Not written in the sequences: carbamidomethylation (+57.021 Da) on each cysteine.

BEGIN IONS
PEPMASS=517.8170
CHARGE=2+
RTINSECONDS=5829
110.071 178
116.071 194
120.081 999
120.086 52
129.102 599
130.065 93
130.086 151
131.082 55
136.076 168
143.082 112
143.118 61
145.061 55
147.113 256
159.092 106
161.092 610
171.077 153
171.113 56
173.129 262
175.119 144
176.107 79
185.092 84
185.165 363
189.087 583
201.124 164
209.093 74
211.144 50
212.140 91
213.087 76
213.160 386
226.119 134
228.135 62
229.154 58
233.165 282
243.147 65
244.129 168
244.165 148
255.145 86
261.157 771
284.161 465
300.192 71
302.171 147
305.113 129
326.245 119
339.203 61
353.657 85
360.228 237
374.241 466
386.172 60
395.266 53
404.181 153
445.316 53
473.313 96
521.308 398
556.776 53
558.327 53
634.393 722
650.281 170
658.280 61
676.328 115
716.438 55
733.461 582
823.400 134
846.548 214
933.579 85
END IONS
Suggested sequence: TSIVLFLNK
ID confidence: 99%
Mass error: +2.2 ppm | Share of listed intensity explained: 72% | Backbone bonds with an ion: 8 of 8 | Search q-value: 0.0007 | Measured neutral mass: 1033.619 Da | Termini: one end was not made by the enzyme
Annotated peaks: y(1) 147.113, y(2) 261.157, y(3) 374.241, y(4) 521.308, y(5) 634.393, y(6) 733.461, y(7) 846.548, y(8) 933.579, b(2) 189.087, b(3) 302.171, y(1)-18 129.102, y(1)-17 130.086, y(2)-18 243.147, y(2)-17 244.129, y(6)-17 716.438, b(2)-18 171.077, b(3)-18 284.161, a(2) 161.092, int(SI-28) 173.129, int(IV-28) 185.165, int(SI) 201.124, int(IV) 213.160, int(LN) 228.135, int(SIV) 300.192, int(IVL) 326.245, int(VLF) 360.228, int(IVLF) 473.313, F immonium 120.081

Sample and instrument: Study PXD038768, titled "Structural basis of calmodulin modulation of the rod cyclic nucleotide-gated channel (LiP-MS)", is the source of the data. This sample is of Bos taurus origin. Recorded for this sample: material: rod outer segment membranes. enzyme=trypsin. The peptide ions were fragmented by HCD; the mass spectrometer was Orbitrap Exploris 480.